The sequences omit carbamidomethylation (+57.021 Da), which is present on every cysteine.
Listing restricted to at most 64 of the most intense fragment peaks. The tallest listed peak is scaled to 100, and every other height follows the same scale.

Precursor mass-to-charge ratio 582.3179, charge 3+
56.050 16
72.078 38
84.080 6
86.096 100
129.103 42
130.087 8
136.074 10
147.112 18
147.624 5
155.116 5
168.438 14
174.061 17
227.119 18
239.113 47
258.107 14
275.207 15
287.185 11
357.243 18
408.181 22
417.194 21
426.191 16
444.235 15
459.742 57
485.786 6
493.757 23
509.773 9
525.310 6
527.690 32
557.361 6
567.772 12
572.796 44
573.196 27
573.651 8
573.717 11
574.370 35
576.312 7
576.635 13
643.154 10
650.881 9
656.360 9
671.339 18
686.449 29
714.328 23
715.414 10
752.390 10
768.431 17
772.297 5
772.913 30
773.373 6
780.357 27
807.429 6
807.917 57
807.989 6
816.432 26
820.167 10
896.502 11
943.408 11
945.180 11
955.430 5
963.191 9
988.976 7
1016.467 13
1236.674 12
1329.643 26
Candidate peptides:
  LSDEERETVLQGLKK (prob. 99%)
Modifications: none
Formula: C74H129N21O27
Calculated monoisotopic mass: 1743.9367 Da
Precursor mass error: -2.8 ppm
Explained intensity: 37%
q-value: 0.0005
Protein match: Enkurin, TRPC channel interacting protein (ENKUR, F6VQA4)
Organism: Equus caballus
Neutral mass: 1743.932 Da
Order not fixed by the main ion series: E5-V9, Q11-L13
Annotated peaks:
147.112  y1
275.207  y2
287.185  y5^2
686.449  y6
650.881  y11^2
715.414  y12^2
772.913  y13^2
816.432  y14^2
129.103  y1-18
130.087  y1-17
807.429  y14-18^2
807.917  y14-17^2
943.408  b8-17
576.312  precursor-18^3
576.635  precursor-17^3
72.078  imm(V)
84.080  imm(K-17)
86.096  imm(L/I)

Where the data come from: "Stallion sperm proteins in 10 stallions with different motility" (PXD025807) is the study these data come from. Species of origin: Equus caballus. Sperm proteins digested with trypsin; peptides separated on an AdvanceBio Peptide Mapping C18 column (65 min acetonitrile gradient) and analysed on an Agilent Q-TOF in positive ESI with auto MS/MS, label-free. The protease here was trypsin. The spectra were recorded with CID fragmentation.